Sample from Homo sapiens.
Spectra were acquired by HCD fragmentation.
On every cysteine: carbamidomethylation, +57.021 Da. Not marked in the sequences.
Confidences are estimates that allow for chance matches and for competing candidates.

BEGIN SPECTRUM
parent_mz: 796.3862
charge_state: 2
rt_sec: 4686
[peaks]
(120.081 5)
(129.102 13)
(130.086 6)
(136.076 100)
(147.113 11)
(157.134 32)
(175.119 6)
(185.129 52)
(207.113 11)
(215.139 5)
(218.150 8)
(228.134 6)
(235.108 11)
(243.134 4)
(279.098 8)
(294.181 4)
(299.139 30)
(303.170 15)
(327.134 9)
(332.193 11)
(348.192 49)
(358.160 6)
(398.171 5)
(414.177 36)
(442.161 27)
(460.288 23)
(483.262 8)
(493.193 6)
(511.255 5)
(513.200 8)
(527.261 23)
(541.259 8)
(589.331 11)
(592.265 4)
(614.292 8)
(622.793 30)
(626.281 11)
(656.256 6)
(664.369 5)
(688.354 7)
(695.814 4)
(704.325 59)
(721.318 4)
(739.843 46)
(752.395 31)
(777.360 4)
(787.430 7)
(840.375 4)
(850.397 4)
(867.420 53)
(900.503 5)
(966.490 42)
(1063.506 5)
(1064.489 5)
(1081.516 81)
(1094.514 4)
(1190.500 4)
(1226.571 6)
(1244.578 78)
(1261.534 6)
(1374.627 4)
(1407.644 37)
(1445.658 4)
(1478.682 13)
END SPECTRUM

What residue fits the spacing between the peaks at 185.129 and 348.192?
They sit 163.063 apart, and that matches tyrosine (Y) (residue mass 163.063).

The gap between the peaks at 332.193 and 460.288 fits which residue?
The difference is 128.095, which corresponds to lysine (K), residue mass 128.095.

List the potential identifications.
IAYYDVDYEKNAK (confidence 99%)

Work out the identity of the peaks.
y1-H2O 129.102; y1-NH3 130.086; imm(Y) 136.076; y1 147.113; a2 157.134; b2 185.129; int AY-CO 207.113; y2 218.150; int AY 235.108; int YD 279.098; int YY-CO 299.139; int YY 327.134; y3 332.193; b3 348.192; int AYY 398.171; int YYD 442.161; y4 460.288; a4 483.262; int YDVD 493.193; b4 511.255; int AYYD 513.200; y9++ 541.259; y5 589.331; y10++ 622.793; b5 626.281; y11-NH3++ 695.814; y11++ 704.325; y12++ 739.843; y6 752.395; b7 840.375; y7-NH3 850.397; y7 867.420; y8 966.490; y9-H2O 1063.506; y9-NH3 1064.489; y9 1081.516; y10-H2O 1226.571; y10 1244.578; b11 1374.627; y11 1407.644; b12 1445.658; y12 1478.682

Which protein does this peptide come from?
Protein disulfide-isomerase A3 (PDIA3, P30101), residues 262 to 274.

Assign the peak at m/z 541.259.
Ion: y9++. m/z: 541.259. Corresponds to the last 9 residues (DVDYEKNAK), charge 2+.

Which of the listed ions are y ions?
y1, y2, y3, y4, y5, y6, y7, y8, y9, y10, y11 and y12.